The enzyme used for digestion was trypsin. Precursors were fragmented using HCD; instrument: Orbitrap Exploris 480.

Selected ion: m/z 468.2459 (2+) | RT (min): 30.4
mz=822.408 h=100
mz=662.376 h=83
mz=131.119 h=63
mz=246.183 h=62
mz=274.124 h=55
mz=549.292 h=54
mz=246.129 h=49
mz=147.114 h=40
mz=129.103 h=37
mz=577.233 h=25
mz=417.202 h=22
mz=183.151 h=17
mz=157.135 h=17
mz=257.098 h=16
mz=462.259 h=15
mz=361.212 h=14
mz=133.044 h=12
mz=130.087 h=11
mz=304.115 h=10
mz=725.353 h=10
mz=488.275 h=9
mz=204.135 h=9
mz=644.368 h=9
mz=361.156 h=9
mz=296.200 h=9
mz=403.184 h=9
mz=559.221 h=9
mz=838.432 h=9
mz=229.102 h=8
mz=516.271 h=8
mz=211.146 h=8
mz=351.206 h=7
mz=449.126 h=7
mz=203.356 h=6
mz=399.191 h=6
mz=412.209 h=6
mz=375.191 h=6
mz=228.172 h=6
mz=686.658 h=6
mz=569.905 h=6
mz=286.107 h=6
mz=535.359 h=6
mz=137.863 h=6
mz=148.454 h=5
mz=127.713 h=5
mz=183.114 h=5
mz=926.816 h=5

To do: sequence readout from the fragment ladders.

With m/z 468.2459 and charge 2+, the precursor has a neutral mass of 934.477 Da.

y fragments, read from the C-terminus, starting with one water and one proton (19.018):
y1 147.114: +128.096 = K
y2 246.183: +99.069 = V
y3 361.212: +115.029 = D
y4 462.259: +101.047 = T
y5 549.292: +87.033 = S
y6 662.376: +113.084 = L/I
y7 822.408: +160.032 = C(+57.02)
End of the y ladder to MH+: 113.08 = L/I

IC[+57.0215]LSTDVK is the matched peptide, and its calculated mass is 934.479 Da. Telling L from I takes more than these masses.

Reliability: 0.99
Matched peaks: y1-H2O = 129.103; y1-NH3 = 130.087; C(cam) immonium = 133.044; y1 = 147.114; y2-H2O = 228.172; a2 = 246.129; y2 = 246.183; b2 = 274.124; int. STD-H2O = 286.107; int. STD = 304.115; int. C[+57.0215]LS = 361.156; y3 = 361.212; int. STDV = 403.184; int. LSTD = 417.202; y4 = 462.259; y5 = 549.292; y6-H2O = 644.368; y6 = 662.376; y7 = 822.408